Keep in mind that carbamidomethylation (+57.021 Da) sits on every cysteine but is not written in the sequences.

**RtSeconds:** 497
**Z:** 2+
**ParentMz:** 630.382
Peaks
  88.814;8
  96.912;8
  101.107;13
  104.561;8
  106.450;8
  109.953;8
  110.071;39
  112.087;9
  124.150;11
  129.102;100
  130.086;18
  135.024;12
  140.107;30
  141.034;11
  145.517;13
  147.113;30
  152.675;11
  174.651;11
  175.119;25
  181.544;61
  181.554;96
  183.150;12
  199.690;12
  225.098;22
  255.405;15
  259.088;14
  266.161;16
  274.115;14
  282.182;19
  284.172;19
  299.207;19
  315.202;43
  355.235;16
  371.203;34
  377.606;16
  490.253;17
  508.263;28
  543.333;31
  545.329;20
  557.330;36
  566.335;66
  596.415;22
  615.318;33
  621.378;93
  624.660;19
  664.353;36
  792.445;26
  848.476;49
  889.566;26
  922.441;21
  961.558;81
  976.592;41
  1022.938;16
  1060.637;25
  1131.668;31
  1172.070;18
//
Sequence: KAVLK(prop)GVHSHK
How sure: probable
Modifications: propionylation on K5
Monoisotopic mass: 1258.7510 Da
Intensity explained: 58%
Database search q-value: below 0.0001
Protein: Large ribosomal subunit protein uL23 (RPL23A, P62750)
Protein's organism: Homo sapiens
Observed mass: 1258.749 Da
Order taken from the database: G6-V7
Assignments:
mz,ion
101.107,a1
110.071,imm(H)
129.102,y1-H2O
130.086,y1-NH3
147.113,y1
225.098,internal HS
266.161,y2-H2O
282.182,b3-NH3
284.172,y2
299.207,b3
355.235,internal LK(prop)G
371.203,y3
490.253,y4-H2O
508.263,y4
557.330,b10++
566.335,y10++
596.415,b5
621.378,prec-H2O++
664.353,y6
848.476,y7
889.566,b8
961.558,y8
976.592,b9
1060.637,y9
1131.668,y10

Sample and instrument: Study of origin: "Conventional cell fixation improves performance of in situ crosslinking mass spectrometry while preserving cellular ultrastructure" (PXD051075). Organisms in this study: Escherichia coli and Homo sapiens. Sample details: strain: A549; material: cells; treatment: 4% formaldehyde fixation; dose: 1 mM labeling reagent; time: 30 min labeling; medium: Ham's F-12K with 10% FBS. The peptides result from digestion with trypsin. Run on Orbitrap Eclipse, fragmented with HCD.